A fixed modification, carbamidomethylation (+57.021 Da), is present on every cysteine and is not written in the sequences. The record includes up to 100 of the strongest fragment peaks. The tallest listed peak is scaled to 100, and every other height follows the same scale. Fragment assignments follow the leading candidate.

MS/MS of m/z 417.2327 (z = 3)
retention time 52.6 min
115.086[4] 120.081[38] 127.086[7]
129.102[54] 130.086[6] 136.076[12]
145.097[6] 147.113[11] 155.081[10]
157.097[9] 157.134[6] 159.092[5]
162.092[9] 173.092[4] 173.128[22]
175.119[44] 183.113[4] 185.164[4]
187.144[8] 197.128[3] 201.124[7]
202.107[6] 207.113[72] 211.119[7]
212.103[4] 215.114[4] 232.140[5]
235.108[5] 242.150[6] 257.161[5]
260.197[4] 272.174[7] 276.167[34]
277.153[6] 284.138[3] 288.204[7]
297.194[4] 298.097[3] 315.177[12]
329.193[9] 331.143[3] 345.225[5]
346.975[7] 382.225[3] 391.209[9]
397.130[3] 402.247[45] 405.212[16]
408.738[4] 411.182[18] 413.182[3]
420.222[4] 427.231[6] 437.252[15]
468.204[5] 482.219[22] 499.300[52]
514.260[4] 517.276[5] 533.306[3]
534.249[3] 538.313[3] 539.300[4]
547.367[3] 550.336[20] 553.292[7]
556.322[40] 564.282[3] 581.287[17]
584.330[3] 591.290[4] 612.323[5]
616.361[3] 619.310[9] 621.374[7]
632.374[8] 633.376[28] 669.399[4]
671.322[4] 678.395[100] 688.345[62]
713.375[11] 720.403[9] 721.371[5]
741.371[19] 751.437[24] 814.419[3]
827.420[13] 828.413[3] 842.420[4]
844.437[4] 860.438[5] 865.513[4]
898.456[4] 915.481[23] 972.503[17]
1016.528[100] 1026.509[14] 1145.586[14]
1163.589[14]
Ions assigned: 175.12 y1; 212.10 int. GPG; 215.11 y2-NH3; 232.14 y2; 331.14 int. CAV; 345.23 y3; 402.25 y4; 411.18 b3; 468.20 int. HCAV; 482.22 b4; 499.30 y5; 539.30 y6-NH3; 553.29 a5; 556.32 y6; 581.29 b5; 669.40 y7
What it could be:
1. LHCAVIGPGLGR (prob. 0.99)
Elemental formula: C54H92N18O14S
Calculated mass: 1248.6761 Da
Explained intensity: 21%
Cleavages seen: 9 of 11
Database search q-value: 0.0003
Measured neutral mass: 1248.676 Da
Apparently also in the isolation window: GVGALYVR [z=2] - 157.10 b2; 437.25 y3; 550.34 y4; 621.37 y5; 678.40 y6

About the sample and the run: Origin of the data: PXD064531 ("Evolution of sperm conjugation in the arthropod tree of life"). Sample conditions: organism: Cuerna striata; material: spermatostyles (pooled from several males); extract: SDS-PAGE gel slice, in-gel tryptic digest; fraction: gel slice 3. The digesting enzyme was trypsin. Recorded on Orbitrap Fusion Lumos.